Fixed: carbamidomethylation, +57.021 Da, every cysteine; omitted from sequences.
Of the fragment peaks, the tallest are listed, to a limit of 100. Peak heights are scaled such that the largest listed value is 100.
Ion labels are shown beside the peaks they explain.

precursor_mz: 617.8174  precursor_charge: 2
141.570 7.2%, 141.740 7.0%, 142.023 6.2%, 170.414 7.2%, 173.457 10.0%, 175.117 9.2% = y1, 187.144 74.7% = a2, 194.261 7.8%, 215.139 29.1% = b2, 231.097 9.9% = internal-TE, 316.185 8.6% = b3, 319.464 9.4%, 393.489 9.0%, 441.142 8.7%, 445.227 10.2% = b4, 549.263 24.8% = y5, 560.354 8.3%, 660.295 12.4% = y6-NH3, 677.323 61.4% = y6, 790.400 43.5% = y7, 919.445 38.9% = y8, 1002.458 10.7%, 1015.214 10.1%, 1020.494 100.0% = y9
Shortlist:
- TLTEIQSTADR, 99%
Error: +0.1 ppm; Matched intensity: 81%; Bond coverage: 6 of 10; Residues whose order the peaks leave open: T1-L2, S7-D10

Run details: The proteins had been digested by trypsin. Note that the data were acquired on Orbitrap Fusion with HCD fragmentation.